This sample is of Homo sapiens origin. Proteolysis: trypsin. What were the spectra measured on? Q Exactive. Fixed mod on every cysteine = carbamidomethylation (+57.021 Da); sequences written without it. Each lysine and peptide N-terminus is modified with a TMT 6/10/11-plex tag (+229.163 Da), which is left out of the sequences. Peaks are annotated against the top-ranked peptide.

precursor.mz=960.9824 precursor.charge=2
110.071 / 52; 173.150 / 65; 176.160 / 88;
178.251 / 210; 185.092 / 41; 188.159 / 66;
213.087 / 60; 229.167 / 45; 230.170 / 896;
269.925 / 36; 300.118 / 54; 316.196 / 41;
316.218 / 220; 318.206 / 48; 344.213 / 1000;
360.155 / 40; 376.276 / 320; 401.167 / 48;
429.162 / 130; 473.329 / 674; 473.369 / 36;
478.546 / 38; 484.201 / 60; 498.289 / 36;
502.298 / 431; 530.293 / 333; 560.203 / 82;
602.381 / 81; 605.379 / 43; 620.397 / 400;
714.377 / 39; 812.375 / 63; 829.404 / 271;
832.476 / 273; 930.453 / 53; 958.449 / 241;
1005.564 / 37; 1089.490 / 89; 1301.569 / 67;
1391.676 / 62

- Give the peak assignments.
  344.21 b1 | 230.17 intact tag | 473.33 y2 | 502.30 a2 | 620.40 y3 | 530.29 b2 | 376.28 y1 | 832.48 y5 | 829.40 b5 | 958.45 b6 | 316.22 a1 | 429.16 int. PSDE | 1089.49 b7 | 560.20 int. PSDEM | 1301.57 b9 | 812.38 b5-NH3 | 1391.68 y10 | 213.09 int. PD | 300.12 int. PSD | 930.45 a6 | 185.09 int. PS | 360.16 int. PDF | 714.38 b4

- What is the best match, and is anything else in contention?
  NWPSDEMPDFPK
Probability correct: 99%